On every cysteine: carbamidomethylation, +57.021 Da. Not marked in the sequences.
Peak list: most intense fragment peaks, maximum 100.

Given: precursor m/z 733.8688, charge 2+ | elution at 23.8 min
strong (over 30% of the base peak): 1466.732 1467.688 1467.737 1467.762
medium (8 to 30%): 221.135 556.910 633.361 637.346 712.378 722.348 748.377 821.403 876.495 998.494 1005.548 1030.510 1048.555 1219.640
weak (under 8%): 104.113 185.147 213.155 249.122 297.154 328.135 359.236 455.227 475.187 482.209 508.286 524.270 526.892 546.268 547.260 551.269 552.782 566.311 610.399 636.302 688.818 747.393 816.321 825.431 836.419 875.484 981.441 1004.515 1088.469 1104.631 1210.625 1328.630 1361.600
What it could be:
1) TFDVEKDCIALR [fairly confident, 90%]
Elemental formula: C63H103N17O21S
Monoisotopic mass: 1465.7235 Da
Matched intensity: 28%
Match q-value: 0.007
From protein: Annexin (T265_08893, A0A074Z7L5)
Location: 24-35
Neutral mass: 1465.723 Da
Order taken from the database: T1-F2, D3-V4, D7-I9, A10-R12
Explained peaks: 359.236 = y(3) | 747.393 = y(6) | 875.484 = y(7) | 1004.515 = y(8) | 249.122 = b(2) | 1466.732 = prec | 1467.737 = prec isotope

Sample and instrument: Sample species: Opisthorchis viverrini. Conditions of this sample: material: extracellular vesicles pelleting at 15,000 g (microvesicles); extract: EV cargo (luminal) proteins. Digestion was done with trypsin. Instrument of acquisition: TripleTOF 6600.